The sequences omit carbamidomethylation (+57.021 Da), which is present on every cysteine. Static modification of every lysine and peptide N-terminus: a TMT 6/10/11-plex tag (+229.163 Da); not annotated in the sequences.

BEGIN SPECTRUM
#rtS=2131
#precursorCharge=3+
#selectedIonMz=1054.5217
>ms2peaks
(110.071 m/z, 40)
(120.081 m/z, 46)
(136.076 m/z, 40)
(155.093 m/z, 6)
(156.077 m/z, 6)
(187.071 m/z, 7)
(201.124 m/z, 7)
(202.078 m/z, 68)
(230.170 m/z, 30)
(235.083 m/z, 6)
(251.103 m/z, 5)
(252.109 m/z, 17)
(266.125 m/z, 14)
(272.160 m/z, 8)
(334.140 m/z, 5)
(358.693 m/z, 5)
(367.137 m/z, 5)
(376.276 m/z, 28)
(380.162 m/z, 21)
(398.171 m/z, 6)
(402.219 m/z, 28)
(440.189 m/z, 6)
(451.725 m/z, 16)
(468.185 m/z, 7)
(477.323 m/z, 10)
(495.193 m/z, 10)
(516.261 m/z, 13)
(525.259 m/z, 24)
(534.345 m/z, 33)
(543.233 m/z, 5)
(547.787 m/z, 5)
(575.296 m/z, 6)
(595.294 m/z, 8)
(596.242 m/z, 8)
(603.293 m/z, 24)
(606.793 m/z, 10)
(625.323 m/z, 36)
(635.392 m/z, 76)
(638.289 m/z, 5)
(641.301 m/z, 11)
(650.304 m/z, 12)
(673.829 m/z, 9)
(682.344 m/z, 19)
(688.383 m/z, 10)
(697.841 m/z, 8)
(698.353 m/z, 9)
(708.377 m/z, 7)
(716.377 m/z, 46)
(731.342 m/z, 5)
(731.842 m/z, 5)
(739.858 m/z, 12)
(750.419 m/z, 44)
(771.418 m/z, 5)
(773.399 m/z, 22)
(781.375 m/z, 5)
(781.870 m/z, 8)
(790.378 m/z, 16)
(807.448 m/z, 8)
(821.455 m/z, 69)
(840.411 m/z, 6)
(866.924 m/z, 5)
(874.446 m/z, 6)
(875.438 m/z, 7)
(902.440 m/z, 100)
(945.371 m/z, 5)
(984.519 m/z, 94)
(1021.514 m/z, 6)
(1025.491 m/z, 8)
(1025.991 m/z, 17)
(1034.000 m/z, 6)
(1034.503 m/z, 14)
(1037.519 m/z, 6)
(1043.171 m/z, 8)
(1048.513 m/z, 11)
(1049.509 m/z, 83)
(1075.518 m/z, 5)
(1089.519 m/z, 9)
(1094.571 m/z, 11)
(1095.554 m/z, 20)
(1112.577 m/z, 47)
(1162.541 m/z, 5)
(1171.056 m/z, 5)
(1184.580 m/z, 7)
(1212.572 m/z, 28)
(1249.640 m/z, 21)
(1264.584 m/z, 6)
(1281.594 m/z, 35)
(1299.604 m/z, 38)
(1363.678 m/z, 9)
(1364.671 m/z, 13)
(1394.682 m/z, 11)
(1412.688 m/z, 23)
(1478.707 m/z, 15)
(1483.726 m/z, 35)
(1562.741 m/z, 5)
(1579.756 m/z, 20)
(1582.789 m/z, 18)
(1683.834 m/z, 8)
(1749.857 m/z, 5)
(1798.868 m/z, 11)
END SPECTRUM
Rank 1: GDNSIGEFYSIAVTN[Deamidated]NHQYADTGTK
Match confidence: 80%
Next best: GDNSIGEFYSIAVTNN[Deamidated]HQYADTGTK (prob. 15%)
Identified fragments for the first candidate: 376.276 y1; 477.323 y2; 534.345 y3; 635.392 y4; 750.419 y5; 821.455 y6; 984.519 y7; 1112.577 y8; 1249.640 y9; 625.323 y9^2; 1363.678 y10; 682.344 y10^2; 1478.707 y11; 739.858 y11^2; 1579.756 y12; 790.378 y12^2; 1749.857 y14; 875.438 y14^2; 402.219 b2; 516.261 b3; 603.293 b4; 716.377 b5; 773.399 b6; 902.440 b7; 1049.509 b8; 1212.572 b9; 1299.604 b10; 1412.688 b11; 1483.726 b12; 1582.789 b13; 1683.834 b14; 1798.868 b15; 1025.491 b17^2; 1089.519 b18^2; 1171.056 b19^2; 1094.571 y8-H2O; 1095.554 y8-NH3; 547.787 y8-H2O^2; 673.829 y10-NH3^2; 731.342 y11-NH3^2; 1562.741 y12-NH3; 781.375 y12-H2O^2; 781.870 y12-NH3^2; 866.924 y14-NH3^2; 1281.594 b10-H2O; 1394.682 b11-H2O; 1162.541 b19-NH3^2; 575.296 a4; 688.383 a5; 874.446 a7; 1021.514 a8; 1184.580 a9; 1048.513 precursor-H2O^3; 187.071 int(GE); 201.124 int(SI); 251.103 int(YS); 252.109 int(NH); 266.125 int(HQ); 272.160 int(SIA); 334.140 int(GEF); 367.137 int(N[Deamidated]NH); 380.162 int(FYS-H2O); 398.171 int(FYS); 468.185 int(TN[Deamidated]NH); 495.193 int(N[Deamidated]NHQ); 543.233 int(NHQY); 110.071 immonium H; 120.081 immonium F; 136.076 immonium Y; 230.170 tag ion; 731.842 y11-NH3^2+i; 1025.991 b17^2+i; 1364.671 y10+i

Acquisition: Sample: Chryseobacterium sp. P567. Peptides were generated by digestion with trypsin. Which instrument and fragmentation? Orbitrap Exploris 480 and HCD.